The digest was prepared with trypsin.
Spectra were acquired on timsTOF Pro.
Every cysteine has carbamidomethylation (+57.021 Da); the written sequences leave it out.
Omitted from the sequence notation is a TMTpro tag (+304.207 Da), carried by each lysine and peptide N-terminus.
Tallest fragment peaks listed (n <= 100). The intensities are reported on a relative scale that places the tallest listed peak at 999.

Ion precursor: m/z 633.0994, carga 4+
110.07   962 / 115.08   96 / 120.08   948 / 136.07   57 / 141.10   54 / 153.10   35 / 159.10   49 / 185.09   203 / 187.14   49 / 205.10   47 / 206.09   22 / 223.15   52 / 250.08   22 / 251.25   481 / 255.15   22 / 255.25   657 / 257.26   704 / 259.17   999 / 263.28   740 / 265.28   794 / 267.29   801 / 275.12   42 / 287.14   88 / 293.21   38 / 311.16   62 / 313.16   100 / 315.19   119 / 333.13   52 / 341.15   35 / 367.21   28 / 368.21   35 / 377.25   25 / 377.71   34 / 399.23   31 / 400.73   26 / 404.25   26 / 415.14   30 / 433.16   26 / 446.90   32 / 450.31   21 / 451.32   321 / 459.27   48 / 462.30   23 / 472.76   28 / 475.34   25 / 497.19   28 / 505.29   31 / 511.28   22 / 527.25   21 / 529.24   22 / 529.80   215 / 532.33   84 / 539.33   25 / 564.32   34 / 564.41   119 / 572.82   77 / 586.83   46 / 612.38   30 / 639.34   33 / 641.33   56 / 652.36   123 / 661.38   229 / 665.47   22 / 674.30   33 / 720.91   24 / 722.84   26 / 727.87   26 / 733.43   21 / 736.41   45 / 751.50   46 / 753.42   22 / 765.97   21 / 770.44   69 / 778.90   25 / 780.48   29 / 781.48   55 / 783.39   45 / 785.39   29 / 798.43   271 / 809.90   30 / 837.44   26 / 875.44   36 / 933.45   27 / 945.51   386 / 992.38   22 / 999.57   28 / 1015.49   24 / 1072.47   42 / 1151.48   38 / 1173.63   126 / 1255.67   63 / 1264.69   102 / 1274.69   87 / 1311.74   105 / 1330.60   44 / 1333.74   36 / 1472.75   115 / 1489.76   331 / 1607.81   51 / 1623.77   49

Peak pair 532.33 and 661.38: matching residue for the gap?
It works out to 129.05, which fits glutamate (E) (residue mass 129.04).

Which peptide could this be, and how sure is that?
LNEHFLNTTDFLDTIK - 99%

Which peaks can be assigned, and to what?
110.07 → imm. H
120.08 → imm. F
451.32 → y1
529.80 → b6^2
532.33 → b2
564.41 → y2
586.83 → b7^2
661.38 → b3
736.41 → y10^2
780.48 → y4
798.43 → b4
809.90 → b11-H2O^2
945.51 → b5
1255.67 → b8-H2O
1472.75 → b10-NH3
1489.76 → b10

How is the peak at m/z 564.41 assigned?
mz=564.41; ion=y2; description=the last 2 residues (IK), charge 1+

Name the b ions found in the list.
b2, b3, b4, b5, b6, b7 and b10.

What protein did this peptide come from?
Isocitrate dehydrogenase [NADP] (Idh2, G3IHC0), residues 427 to 442; the same sequence is also encoded elsewhere (other genes: 1).